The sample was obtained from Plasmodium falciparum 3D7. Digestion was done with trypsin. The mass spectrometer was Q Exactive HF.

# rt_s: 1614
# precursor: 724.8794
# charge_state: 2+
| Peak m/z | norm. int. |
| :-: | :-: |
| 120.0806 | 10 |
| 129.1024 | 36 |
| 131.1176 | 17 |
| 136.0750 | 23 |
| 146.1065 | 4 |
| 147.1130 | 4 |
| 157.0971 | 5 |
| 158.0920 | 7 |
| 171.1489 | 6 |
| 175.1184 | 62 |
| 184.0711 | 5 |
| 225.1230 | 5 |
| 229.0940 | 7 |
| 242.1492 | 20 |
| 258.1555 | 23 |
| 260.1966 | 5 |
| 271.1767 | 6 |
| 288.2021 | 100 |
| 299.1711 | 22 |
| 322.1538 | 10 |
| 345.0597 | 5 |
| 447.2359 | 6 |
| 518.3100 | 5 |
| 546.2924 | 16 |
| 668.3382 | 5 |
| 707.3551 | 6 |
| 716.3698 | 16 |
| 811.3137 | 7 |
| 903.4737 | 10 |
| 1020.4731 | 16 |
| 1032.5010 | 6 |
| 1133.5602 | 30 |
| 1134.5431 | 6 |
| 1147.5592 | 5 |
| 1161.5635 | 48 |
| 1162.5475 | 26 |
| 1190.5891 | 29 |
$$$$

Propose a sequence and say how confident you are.
* LQGIYGRDEEIR (prob. 99%)

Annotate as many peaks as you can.
175.1184 (y1) | 288.2021 (y2) | 546.2924 (y4) | 668.3382 (y11^2) | 242.1492 (b2) | 299.1711 (b3) | 903.4737 (b8) | 1032.5010 (b9) | 1161.5635 (b10) | 158.0920 (y1-NH3) | 1020.4731 (y8-NH3) | 1133.5602 (y9-NH3) | 1190.5891 (y10-NH3) | 225.1230 (b2-NH3) | 271.1767 (a3) | 716.3698 (precursor-NH3^2) | 136.0750 (imm(Y))